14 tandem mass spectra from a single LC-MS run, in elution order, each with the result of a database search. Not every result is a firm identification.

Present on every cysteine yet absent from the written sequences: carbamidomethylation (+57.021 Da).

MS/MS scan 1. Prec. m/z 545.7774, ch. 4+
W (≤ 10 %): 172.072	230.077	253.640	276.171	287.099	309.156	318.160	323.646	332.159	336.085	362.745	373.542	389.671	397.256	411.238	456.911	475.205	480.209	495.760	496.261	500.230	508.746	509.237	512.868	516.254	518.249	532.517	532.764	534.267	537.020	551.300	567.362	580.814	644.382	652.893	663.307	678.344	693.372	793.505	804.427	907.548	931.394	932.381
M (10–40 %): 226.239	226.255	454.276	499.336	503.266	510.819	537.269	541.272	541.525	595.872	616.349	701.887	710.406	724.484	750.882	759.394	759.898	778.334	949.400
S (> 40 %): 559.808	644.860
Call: FKGNSEDNGLINS(ph)PKPVRK
Conf.: very strong, 99%
Close rivals: nothing close
Cleavages seen: 11 of 18
Precursor neutral mass: 2179.080 Da
Order taken from the database: G3-S5, N12-S13, P14-K15, P16-K19
Interpreted peaks: y(4) at 499.336 | y(6) +PK at 724.484 | y(6)++ at 362.745 | y(8)++ +NS(ph) at 503.266 | y(9)++ +I at 559.808 | y(9)+++ at 373.542 | y(10)++ +L at 616.349 | y(10)+++ at 411.238 | y(11)++ +G at 644.860 | y(12)++ +N at 701.887 | y(13)++ +D at 759.394 | y(18)+++ at 678.344 | b(2) +FK at 276.171 | b(5) +GNS at 534.267 | b(6) +E at 663.307 | b(6)++ at 332.159 | b(7) +D at 778.334 | b(7)++ at 389.671 | b(9) +NG at 949.400 | b(9)++ at 475.205 | y(7)-H3PO4 at 793.505 | y(7)-H3PO4++ at 397.256 | y(8)-H3PO4 at 907.548 | y(8)-H3PO4++ at 454.276 | y(9)-H3PO4++ at 510.819 | y(9)-NH3++ at 551.300 | y(10)-H3PO4++ at 567.362 | y(11)-H3PO4++ at 595.872 | y(12)-H3PO4++ at 652.893 | y(12)-NH3++ at 693.372 | y(13)-H3PO4++ at 710.406 | y(13)-NH3++ at 750.882 | b(5)-H2O at 516.254 | b(6)-NH3++ at 323.646 | b(9)-H2O at 931.394 | b(9)-NH3 at 932.381 | precursor-H2O++++ at 541.272 | precursor-NH3++++ at 541.525 | int. GN at 172.072 | int. DN at 230.077 | int. DNG at 287.099 | y(13)++ M+1 at 759.898

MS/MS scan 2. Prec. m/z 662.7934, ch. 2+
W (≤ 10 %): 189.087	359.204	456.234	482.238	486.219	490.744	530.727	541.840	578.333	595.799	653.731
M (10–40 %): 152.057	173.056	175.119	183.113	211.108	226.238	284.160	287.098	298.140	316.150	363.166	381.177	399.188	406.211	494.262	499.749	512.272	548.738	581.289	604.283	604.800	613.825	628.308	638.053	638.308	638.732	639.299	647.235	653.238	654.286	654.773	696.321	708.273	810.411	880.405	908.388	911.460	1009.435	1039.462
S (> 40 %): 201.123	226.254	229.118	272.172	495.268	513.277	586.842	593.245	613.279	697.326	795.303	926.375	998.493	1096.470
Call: EVSTLSDPGS(ph)PR
Conf.: strong, 90%
Close rivals: EVSTLS(ph)DPGSPR [very weak, 5%]
Cleavages seen: 8 of 11
Precursor neutral mass: 1323.572 Da
Order taken from the database: E1-V2, P8-S10
Interpreted peaks, assuming the first: y(1) +R at 175.119 | y(2) +P at 272.172 | y(5) +PGS(ph) at 593.245 | y(6) +D at 708.273 | y(7) +S at 795.303 | y(8) +L at 908.388 | y(9) +T at 1009.435 | y(10) +S at 1096.470 | y(10)++ at 548.738 | b(2) +EV at 229.118 | b(3) +S at 316.150 | y(5)-H3PO4 at 495.268 | y(7)-H3PO4 at 697.326 | y(8)-H3PO4 at 810.411 | y(9)-H3PO4 at 911.460 | y(9)-H3PO4++ at 456.234 | y(10)-H3PO4 at 998.493 | y(10)-H3PO4++ at 499.749 | b(2)-H2O at 211.108 | b(3)-H2O at 298.140 | b(4)-H2O at 399.188 | b(5)-H2O at 512.272 | a(2) at 201.123 | precursor-NH3++ at 654.286 | int. ST at 189.087

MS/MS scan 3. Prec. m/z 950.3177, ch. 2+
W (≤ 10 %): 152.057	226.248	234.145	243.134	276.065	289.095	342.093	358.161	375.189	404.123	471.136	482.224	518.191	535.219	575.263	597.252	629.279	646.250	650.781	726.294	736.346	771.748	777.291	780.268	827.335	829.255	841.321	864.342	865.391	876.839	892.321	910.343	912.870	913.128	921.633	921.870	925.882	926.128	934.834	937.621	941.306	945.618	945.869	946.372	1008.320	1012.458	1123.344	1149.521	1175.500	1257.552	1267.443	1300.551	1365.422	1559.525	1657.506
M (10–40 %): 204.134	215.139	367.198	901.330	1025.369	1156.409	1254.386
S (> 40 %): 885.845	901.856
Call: LEDCQMDS(ph)DEDDYGK
Conf.: very strong, 99%
Close rivals: nothing close
Cleavages seen: 12 of 14
Precursor neutral mass: 1898.621 Da
Order taken from the database: L1-E2, G14-K15
Interpreted peaks: y(2) +GK at 204.134 | y(3) +Y at 367.198 | y(4) +D at 482.224 | y(5) +D at 597.252 | y(6) +E at 726.294 | y(7) +D at 841.321 | y(8) +S(ph) at 1008.320 | y(9) +D at 1123.344 | y(10) +M at 1254.386 | y(12)++ +CQ at 771.748 | y(13) +D at 1657.506 | y(13)++ at 829.255 | b(2) +LE at 243.134 | b(3) +D at 358.161 | b(4) +C at 518.191 | b(5) +Q at 646.250 | b(6) +M at 777.291 | b(7) +D at 892.321 | y(8)-H3PO4 at 910.343 | y(9)-H3PO4 at 1025.369 | y(10)-H3PO4 at 1156.409 | y(11)-NH3 at 1365.422 | y(13)-H3PO4 at 1559.525 | y(13)-H3PO4++ at 780.268 | a(2) at 215.139 | precursor-H3PO4++ at 901.330 | precursor-H2O++ at 941.306 | int. DC at 276.065 | int. CQ at 289.095 | int. DCQ at 404.123

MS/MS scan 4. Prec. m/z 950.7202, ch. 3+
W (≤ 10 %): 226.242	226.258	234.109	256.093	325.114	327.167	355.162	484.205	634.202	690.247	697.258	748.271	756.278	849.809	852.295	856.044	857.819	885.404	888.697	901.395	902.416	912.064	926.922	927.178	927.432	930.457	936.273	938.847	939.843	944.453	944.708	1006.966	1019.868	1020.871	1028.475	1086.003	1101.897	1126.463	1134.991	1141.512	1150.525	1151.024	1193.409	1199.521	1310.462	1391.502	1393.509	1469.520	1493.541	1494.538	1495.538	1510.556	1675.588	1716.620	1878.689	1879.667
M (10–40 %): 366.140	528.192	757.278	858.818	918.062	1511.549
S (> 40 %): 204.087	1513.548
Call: ADS(ph)VEGTVVDRDGDEVNDDSAGPS(ph)KR
Conf.: weak, 40%
Close rivals: ADS(ph)VEGTVVDRDGDEVNDDS(ph)AGPSKR [very weak, 20%]; something else [weak, 40%]
Precursor neutral mass: 2849.139 Da
Interpreted peaks, assuming the first: y(10) at 1126.463 | y(21)++ at 1134.991 | y(22)++ +E at 1199.521 | y(24)+++ +S(ph)V at 888.697 | y(10)-H3PO4 at 1028.475 | y(19)-H3PO4++ at 1006.966 | y(21)-H3PO4++ at 1086.003 | y(22)-H3PO4++ at 1150.525 | b(3)-H3PO4 at 256.093 | b(4)-H3PO4 at 355.162 | b(5)-H3PO4 at 484.205 | precursor-H3PO4+++ at 918.062 | precursor-H2O+++ at 944.708 | y(22)-H3PO4++ M+1 at 1151.024

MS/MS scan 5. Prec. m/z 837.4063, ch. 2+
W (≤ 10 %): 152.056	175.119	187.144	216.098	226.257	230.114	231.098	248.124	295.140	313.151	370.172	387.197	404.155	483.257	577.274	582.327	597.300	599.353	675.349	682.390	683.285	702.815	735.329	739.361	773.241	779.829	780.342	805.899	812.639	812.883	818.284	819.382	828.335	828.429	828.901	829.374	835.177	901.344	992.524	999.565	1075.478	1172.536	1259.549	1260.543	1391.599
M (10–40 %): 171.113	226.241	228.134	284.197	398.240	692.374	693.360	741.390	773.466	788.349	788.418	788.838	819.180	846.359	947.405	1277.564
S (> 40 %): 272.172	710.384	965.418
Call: VPSSHS(ph)PEPPPPPIR
Conf.: weak, 55%
Close rivals: something else [weak, 45%]
Precursor neutral mass: 1672.798 Da
Interpreted peaks: y(1) +R at 175.119 | y(7) at 773.466 | y(9) +PE at 999.565 | b(8) at 901.344 | b(6)-H3PO4 at 577.274 | precursor-H3PO4++ at 788.418 | precursor-NH3++ at 828.901

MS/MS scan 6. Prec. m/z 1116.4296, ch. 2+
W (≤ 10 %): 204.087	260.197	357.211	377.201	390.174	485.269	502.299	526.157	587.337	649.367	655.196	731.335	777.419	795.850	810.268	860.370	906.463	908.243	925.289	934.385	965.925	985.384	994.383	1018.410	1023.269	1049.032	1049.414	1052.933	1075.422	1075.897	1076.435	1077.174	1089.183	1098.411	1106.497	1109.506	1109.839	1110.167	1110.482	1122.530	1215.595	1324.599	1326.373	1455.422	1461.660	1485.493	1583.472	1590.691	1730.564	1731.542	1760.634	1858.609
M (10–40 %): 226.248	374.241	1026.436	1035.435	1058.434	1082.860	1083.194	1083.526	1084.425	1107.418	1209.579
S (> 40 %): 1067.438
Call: (pyro)-QSS(ph)M(ox)EEHDSSEEQFQNLK
Conf.: weak, 55%
Close rivals: (pyro)-QS(ph)SM(ox)EEHDSSEEQFQNLK [weak, 45%]
Precursor neutral mass: 2230.845 Da
Interpreted peaks, assuming the first: y(2) +LK at 260.197 | y(3) +N at 374.241 | y(4) +Q at 502.299 | y(5) +F at 649.367 | y(6) +Q at 777.419 | y(7) +E at 906.463 | y(9) +SE at 1122.530 | y(10) +S at 1209.579 | y(11) +D at 1324.599 | y(12) +H at 1461.660 | y(12)++ at 731.335 | y(13) +E at 1590.691 | y(13)++ at 795.850 | y(14)++ +E at 860.370 | b(7) at 908.243 | b(8) +D at 1023.269 | b(11) +SSE at 1326.373 | b(12) +E at 1455.422 | b(13) +Q at 1583.472 | b(14) +F at 1730.564 | b(15) +Q at 1858.609 | y(3)-NH3 at 357.211 | y(4)-NH3 at 485.269 | b(7)-H3PO4 at 810.268 | b(8)-H3PO4 at 925.289 | b(13)-H3PO4 at 1485.493 | b(15)-H3PO4 at 1760.634 | b(17)-H3PO4++ at 994.383 | precursor-H3PO4++ at 1067.438 | precursor-CH4SO++ at 1084.425 | precursor-H2O++ at 1107.418 | int. FQN at 390.174

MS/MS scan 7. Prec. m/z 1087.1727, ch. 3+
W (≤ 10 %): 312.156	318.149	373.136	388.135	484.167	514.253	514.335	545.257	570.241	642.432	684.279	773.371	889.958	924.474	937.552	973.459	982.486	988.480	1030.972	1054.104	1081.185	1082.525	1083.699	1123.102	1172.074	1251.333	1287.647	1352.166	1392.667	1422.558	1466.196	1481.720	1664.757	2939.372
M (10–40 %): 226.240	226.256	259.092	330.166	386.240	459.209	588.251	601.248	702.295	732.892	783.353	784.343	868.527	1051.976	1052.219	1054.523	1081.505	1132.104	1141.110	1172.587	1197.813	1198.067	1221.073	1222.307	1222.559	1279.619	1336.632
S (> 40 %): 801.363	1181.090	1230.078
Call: SIEEENVPTTVDS(ph)GAADTTVKS(ph)PEKKPAAK
Conf.: moderate, 80%
Close rivals: something else [very weak, 20%]
Precursor neutral mass: 3258.496 Da
Interpreted peaks: y(4) at 386.240 | y(5) +K at 514.335 | y(6) +K at 642.432 | y(8) +PE at 868.527 | y(13)++ at 732.892 | y(17)++ at 889.958 | y(18)++ +S(ph) at 973.459 | y(19)++ +D at 1030.972 | y(23)++ at 1230.078 | y(24)++ +V at 1279.619 | y(25)++ +N at 1336.632 | b(3) +SIE at 330.166 | b(4) +E at 459.209 | b(5) +E at 588.251 | b(6) +N at 702.295 | b(7) +V at 801.363 | y(9)-H3PO4 at 937.552 | y(18)-H3PO4++ at 924.474 | y(23)-H3PO4++ at 1181.090 | y(23)-H2O++ at 1221.073 | y(25)-H3PO4++ at 1287.647 | y(26)-H3PO4++ at 1352.166 | b(3)-H2O at 312.156 | b(5)-H2O at 570.241 | b(6)-H2O at 684.279 | b(7)-H2O at 783.353 | b(7)-NH3 at 784.343 | a(7) at 773.371 | precursor-H3PO4+++ at 1054.523 | precursor-NH3+++ at 1081.505 | int. EE at 259.092 | int. EEN at 373.136 | int. EEE at 388.135 | int. PTTVD at 514.253

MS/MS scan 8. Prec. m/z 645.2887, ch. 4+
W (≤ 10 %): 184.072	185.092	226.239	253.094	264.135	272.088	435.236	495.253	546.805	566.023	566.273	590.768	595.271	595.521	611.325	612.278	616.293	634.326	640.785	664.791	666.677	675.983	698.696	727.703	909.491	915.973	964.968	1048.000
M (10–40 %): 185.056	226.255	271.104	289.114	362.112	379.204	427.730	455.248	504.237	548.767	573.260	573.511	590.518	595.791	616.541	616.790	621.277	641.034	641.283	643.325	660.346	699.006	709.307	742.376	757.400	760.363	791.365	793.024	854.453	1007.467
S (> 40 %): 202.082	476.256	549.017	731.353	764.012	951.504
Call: NSSPPS(ph)PLHPAASHS(ph)PPPPQPYR
Conf.: weak, 50%
Close rivals: NSSPPS(ph)PLHPAAS(ph)HSPPPPQPYR [very weak, 35%]
Precursor neutral mass: 2577.126 Da
Interpreted peaks, assuming the first: y(3) +PYR at 435.236 | y(5) +PQ at 660.346 | y(6) +P at 757.400 | y(6)++ at 379.204 | y(7) +P at 854.453 | y(7)++ at 427.730 | y(8) +P at 951.504 | y(8)++ at 476.256 | y(14)++ at 791.365 | y(17)++ +PLH at 964.968 | y(20)+++ +PPS(ph) at 764.012 | y(20)++++ at 573.260 | y(21)+++ +S at 793.024 | b(2) +NS at 202.082 | b(3) +S at 289.114 | y(5)-NH3 at 643.325 | y(14)-H3PO4++ at 742.376 | y(17)-H3PO4++ at 915.973 | y(19)-H3PO4++ at 1048.000 | b(2)-H2O at 184.072 | b(2)-NH3 at 185.056 | b(3)-H2O at 271.104 | b(3)-NH3 at 272.088 | precursor-H2O++++ at 640.785 | precursor-NH3++++ at 641.034 | int. SP at 185.092 | int. PPS(ph) at 362.112 | int. PPS(ph)PLH at 709.307 | y(20)++++ M+1 at 573.511 | precursor-NH3++++ M+1 at 641.283

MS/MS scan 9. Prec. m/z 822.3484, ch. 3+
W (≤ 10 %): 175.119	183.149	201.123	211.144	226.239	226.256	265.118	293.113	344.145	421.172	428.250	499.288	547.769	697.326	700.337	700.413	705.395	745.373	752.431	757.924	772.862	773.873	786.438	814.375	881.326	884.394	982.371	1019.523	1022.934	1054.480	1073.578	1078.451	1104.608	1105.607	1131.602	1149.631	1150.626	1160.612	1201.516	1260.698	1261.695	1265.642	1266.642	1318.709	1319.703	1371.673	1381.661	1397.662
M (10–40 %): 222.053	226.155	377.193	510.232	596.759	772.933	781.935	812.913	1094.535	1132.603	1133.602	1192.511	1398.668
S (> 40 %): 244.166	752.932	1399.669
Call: YEQSDSEFSTVPLTSSNS(ph)NHR
Conf.: weak, 45%
Close rivals: YEQSDSEFSTVPLTSS(ph)NSNHR [very weak, 20%]; YEQSDSEFSTVPLTS(ph)SNSNHR [very weak, 20%]
Precursor neutral mass: 2464.023 Da
Interpreted peaks, assuming the first: y(1) +R at 175.119 | y(7) at 881.326 | y(8) +T at 982.371 | y(10) +PL at 1192.511 | y(10)++ at 596.759 | y(18)++ at 1022.934 | b(2) +YE at 293.113 | b(3) +Q at 421.172 | y(8)-H3PO4 at 884.394 | y(10)-H3PO4 at 1094.535 | y(10)-H3PO4++ at 547.769 | a(2) at 265.118

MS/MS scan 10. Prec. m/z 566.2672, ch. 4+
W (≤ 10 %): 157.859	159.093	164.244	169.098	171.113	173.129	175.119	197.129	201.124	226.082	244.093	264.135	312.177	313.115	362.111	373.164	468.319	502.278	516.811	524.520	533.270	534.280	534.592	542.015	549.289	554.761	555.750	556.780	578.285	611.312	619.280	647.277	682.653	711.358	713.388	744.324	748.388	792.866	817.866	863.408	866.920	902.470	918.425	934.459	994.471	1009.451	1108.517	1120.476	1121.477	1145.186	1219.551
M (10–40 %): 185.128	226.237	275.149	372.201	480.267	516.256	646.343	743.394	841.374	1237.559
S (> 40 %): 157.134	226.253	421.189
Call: AIENSLENGHAWVPPS(ph)PAHR
Conf.: strong, 90%
Close rivals: nothing close
Cleavages seen: 7 of 19
Precursor neutral mass: 2261.040 Da
Order taken from the database: A1-I2, E3-L6, E7-V13, P15-S16, P17-A18
Interpreted peaks: y(1) +R at 175.119 | y(2) +H at 312.177 | y(4) +PA at 480.267 | y(6) +PS(ph) at 744.324 | y(7) +P at 841.374 | y(7)++ at 421.189 | y(14)++ at 817.866 | b(2) +AI at 185.128 | y(5)-H3PO4 at 549.289 | y(5)-H3PO4++ at 275.149 | y(6)-H3PO4 at 646.343 | y(7)-H3PO4 at 743.394 | y(7)-H3PO4++ at 372.201 | y(9)-H2O at 1108.517 | y(9)-H2O++ at 554.761 | b(6)-NH3 at 611.312 | a(2) at 157.134 | int. PA at 169.098 | int. SL-CO at 173.129 | int. VP at 197.129 | int. SL at 201.124 | int. EN-H2O at 226.082 | int. EN at 244.093 | int. PPS(ph) at 362.111 | immonium W at 159.093

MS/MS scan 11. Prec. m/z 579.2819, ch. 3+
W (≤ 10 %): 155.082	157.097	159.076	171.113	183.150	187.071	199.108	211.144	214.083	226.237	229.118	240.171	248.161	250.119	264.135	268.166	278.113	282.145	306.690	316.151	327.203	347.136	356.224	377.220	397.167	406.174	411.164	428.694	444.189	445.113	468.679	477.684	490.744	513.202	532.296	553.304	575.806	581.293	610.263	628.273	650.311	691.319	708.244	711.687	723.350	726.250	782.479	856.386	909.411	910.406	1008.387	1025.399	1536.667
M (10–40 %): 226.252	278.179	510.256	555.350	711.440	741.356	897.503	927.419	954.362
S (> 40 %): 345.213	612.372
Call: NYS(ph)PPSIDAVGPIPTK
Conf.: very strong, 99%
Close rivals: nothing close
Cleavages seen: 10 of 15
Precursor neutral mass: 1734.824 Da
Order taken from the database: N1-Y2, P4-S6, P12-I13, T15-K16
Interpreted peaks: y(2) +TK at 248.161 | y(3) +P at 345.213 | y(5) +PI at 555.350 | y(5)++ at 278.179 | y(6) +G at 612.372 | y(6)++ at 306.690 | y(7) +V at 711.440 | y(7)++ at 356.224 | y(8) +A at 782.479 | y(9) +D at 897.503 | b(2) +NY at 278.113 | b(3) +S(ph) at 445.113 | b(6) +PPS at 726.250 | b(8) +ID at 954.362 | b(9) +A at 1025.399 | y(3)-H2O at 327.203 | b(3)-H3PO4 at 347.136 | b(4)-H3PO4 at 444.189 | b(6)-H3PO4 at 628.273 | b(6)-H2O at 708.244 | b(7)-H3PO4 at 741.356 | b(8)-H3PO4 at 856.386 | b(9)-H3PO4 at 927.419 | a(2) at 250.119 | int. GP at 155.082 | int. VG at 157.097 | int. DA-CO at 159.076 | int. AV at 171.113 | int. PI-CO at 183.150 | int. DA at 187.071 | int. PT at 199.108 | int. PI at 211.144 | int. ID at 229.118 | int. PPS-H2O at 264.135 | int. GPI at 268.166 | int. PPS at 282.145 | int. SID at 316.151 | int. PPSID at 510.256 | int. PPSIDA at 581.293

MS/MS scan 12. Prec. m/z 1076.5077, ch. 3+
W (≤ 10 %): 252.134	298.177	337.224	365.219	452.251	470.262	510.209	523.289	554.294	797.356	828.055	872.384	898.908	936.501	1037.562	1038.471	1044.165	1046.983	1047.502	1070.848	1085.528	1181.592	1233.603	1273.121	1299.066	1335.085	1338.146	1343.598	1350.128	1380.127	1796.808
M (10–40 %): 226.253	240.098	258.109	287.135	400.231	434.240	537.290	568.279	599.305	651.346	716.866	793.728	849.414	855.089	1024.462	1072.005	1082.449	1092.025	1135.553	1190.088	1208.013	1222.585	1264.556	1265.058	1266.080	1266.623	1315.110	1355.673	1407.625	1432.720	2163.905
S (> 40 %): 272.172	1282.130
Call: VLEQEPEM(ox)LPCHASASPLSPQLSSLGT(ph)PR
Conf.: moderate, 80%
Close rivals: VLEQEPEM(ox)LPCHASASPLSPQLS(ph)SLGTPR [very weak, 5%]; VLEQEPEM(ox)LPCHASASPLSPQLSS(ph)LGTPR [very weak, 5%]
Precursor neutral mass: 3226.501 Da
Interpreted peaks, assuming the first: y(2) +PR at 272.172 | y(4) +GT(ph) at 510.209 | y(7) +SSL at 797.356 | y(10) +PQL at 1135.553 | y(10)++ at 568.279 | y(11) +S at 1222.585 | y(13) +PL at 1432.720 | y(13)++ at 716.866 | y(20)++ at 1072.005 | y(24)++ at 1315.110 | b(4) at 470.262 | b(5) +E at 599.305 | b(9) at 1085.528 | b(19)++ at 1046.983 | b(4)-H2O at 452.251 | b(19)-NH3++ at 1038.471 | int. SPL at 298.177 | int. PLSPQ at 523.289

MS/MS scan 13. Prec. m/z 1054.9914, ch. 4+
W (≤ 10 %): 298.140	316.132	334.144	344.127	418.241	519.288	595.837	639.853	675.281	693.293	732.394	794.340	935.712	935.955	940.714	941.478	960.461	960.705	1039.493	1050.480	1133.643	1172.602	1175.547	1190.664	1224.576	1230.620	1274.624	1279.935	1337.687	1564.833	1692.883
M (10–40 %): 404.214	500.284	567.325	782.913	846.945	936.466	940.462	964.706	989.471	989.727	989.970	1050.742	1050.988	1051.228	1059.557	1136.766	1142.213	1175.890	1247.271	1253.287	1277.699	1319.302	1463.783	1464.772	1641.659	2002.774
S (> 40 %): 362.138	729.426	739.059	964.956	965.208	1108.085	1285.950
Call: DM(ox)VPSFTSSS(ph)FNFSKDEPPTQVQTWSGPLGHPITGVSR
Conf.: very weak, 30%
Close rivals: DM(ox)VPSFTSS(ph)SFNFSKDEPPTQVQTWSGPLGHPITGVSR [very weak, 30%]; DM(ox)VPSFTS(ph)SSFNFSKDEPPTQVQTWSGPLGHPITGVSR [very weak, 20%]; DM(ox)VPSFTSSSFNFS(ph)KDEPPTQVQTWSGPLGHPITGVSR [very weak, 10%]
Precursor neutral mass: 4215.936 Da
Interpreted peaks, assuming the first: y(4) at 418.241 | y(5) +T at 519.288 | y(7) +PI at 729.426 | y(11) at 1133.643 | y(11)++ at 567.325 | y(12) +G at 1190.664 | y(12)++ at 595.837 | y(13) +S at 1277.699 | y(14) +W at 1463.783 | y(14)++ at 732.394 | y(15) +T at 1564.833 | y(15)++ at 782.913 | y(16) +Q at 1692.883 | y(16)++ at 846.945 | y(20)++ at 1059.557 | y(21)++ +P at 1108.085 | y(21)+++ at 739.059 | y(22)++ +E at 1172.602 | y(25)++ +SKD at 1337.687 | y(32)+++ at 1175.547 | y(33)+++ +F at 1224.576 | y(35)+++ +PS at 1285.950 | y(35)++++ at 964.706 | y(36)++++ +V at 989.471 | b(3) +DM(ox)V at 362.138 | b(6) +PSF at 693.293 | b(7) +T at 794.340 | b(17) at 2002.774 | b(3)-CH4SO at 298.140 | b(3)-H2O at 344.127 | b(6)-H2O at 675.281 | a(3) at 334.144 | precursor-H2O++++ at 1050.480 | precursor-NH3++++ at 1050.742 | y(35)++++ M+1 at 964.956 | y(35)++++ M+2 at 965.208 | y(36)++++ M+1 at 989.727 | y(36)++++ M+2 at 989.970 | precursor-NH3++++ M+1 at 1050.988 | y(32)+++ M+1 at 1175.890

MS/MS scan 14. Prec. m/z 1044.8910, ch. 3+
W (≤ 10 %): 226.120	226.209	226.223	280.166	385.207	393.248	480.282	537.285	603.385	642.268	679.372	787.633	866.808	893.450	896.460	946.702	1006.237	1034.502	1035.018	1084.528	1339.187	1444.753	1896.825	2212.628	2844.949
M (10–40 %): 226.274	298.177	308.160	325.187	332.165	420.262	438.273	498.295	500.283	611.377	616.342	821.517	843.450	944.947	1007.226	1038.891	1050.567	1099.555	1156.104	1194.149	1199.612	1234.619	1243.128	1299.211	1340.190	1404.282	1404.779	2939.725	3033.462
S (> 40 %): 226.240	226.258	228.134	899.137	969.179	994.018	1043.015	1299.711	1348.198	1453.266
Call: QVPLPLSSLLPVPLSDLYFNRS(ph)PTATAR
Conf.: moderate, 75%
Close rivals: QVPLPLSSLLPVPLS(ph)DLYFNRSPTATAR [very weak, 15%]
Precursor neutral mass: 3131.651 Da
Interpreted peaks, assuming the first: y(6) at 616.342 | y(16)++ at 944.947 | y(18)++ +PV at 1043.015 | y(19)++ +L at 1099.555 | y(20)++ +L at 1156.104 | y(21)++ +S at 1199.612 | y(22)++ +S at 1243.128 | y(24)++ +PL at 1348.198 | y(26)++ +PL at 1453.266 | y(26)+++ at 969.179 | b(2) +QV at 228.134 | b(3) +P at 325.187 | b(4) +L at 438.273 | y(18)-H3PO4++ at 994.018 | y(18)-NH3++ at 1034.502 | y(19)-H3PO4++ at 1050.567 | y(22)-H3PO4++ at 1194.149 | y(22)-NH3++ at 1234.619 | y(24)-H3PO4++ at 1299.211 | y(24)-H2O++ at 1339.187 | y(26)-H3PO4++ at 1404.282 | y(26)-NH3++ at 1444.753 | b(3)-NH3 at 308.160 | b(4)-H2O at 420.262 | precursor-H2O+++ at 1038.891 | int. PLS-H2O at 280.166 | int. PLS at 298.177 | int. PLSS at 385.207 | int. PLSSL at 498.295 | int. PLSSLL at 611.377 | y(24)-H3PO4++ M+1 at 1299.711 | y(26)-H3PO4++ M+1 at 1404.779

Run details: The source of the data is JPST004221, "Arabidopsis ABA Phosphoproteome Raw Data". The sample was prepared from Arabidopsis thaliana. Conditions of this sample: strain: Col-0; genotype: wild type; material: shoot; treatment: abscisic acid (ABA); dose: 50 µM; time: 90 min; extract: phosphopeptide enrichment (HAMMOC). Proteolysis was carried out with trypsin. How were the spectra acquired? On Q Exactive, using HCD.